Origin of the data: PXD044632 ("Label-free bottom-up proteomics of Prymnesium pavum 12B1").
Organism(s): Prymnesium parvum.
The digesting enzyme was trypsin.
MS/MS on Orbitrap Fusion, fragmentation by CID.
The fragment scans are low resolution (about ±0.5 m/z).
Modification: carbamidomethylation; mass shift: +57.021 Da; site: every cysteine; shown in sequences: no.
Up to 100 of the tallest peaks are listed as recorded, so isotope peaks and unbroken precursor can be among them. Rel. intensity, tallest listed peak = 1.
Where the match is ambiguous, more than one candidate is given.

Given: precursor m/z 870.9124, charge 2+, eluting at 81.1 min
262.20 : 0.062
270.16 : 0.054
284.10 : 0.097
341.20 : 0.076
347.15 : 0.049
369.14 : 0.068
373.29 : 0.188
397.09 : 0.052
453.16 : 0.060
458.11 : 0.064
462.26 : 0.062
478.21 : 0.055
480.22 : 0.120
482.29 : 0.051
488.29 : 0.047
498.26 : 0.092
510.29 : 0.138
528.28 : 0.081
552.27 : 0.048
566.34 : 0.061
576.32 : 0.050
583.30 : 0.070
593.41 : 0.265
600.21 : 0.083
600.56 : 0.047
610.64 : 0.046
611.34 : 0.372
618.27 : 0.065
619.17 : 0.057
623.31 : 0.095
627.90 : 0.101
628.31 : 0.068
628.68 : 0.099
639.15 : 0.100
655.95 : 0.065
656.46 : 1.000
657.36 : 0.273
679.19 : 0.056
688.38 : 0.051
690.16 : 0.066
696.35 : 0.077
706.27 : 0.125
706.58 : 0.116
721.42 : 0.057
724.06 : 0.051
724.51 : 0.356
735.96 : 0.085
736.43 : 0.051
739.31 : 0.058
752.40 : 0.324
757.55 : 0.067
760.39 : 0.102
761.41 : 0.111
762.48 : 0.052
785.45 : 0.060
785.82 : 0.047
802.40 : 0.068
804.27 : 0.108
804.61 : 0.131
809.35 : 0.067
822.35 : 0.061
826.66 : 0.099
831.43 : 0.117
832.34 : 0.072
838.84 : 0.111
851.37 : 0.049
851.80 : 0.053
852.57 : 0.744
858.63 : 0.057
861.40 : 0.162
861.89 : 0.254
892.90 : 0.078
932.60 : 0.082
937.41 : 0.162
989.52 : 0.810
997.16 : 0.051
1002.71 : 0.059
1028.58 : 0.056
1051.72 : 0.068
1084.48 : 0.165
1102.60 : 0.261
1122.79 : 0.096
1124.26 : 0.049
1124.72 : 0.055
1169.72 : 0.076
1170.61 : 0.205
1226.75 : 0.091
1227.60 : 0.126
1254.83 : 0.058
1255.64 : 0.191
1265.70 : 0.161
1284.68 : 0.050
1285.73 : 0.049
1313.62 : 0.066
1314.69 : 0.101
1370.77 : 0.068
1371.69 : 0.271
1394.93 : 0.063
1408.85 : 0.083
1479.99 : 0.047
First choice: M(+15.99)AQEYIGQFGGPIADK 0.99
Error: -5.0 ppm
Bonds covered: 9 of 15
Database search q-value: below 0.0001
Protein match: glycerol-3-phosphate dehydrogenase (AB1Y20_021276, A0AB34JLL2)
Residues: 635-650
Measured neutral mass: 1739.810 Da
Order not shown by the fragments: M1-Q3, G11-A14, D15-K16
Marked peaks:
262.20  y2
600.21  y6
657.36  y7
932.60  y9
989.52  y10
1102.60  y11
1265.70  y12
347.15  b3
639.15  b5
752.40  b6
809.35  b7
937.41  b8
1084.48  b9
583.30  y6-NH3
458.11  b4-H2O
611.34  a5
861.89  precursor-H2O²⁺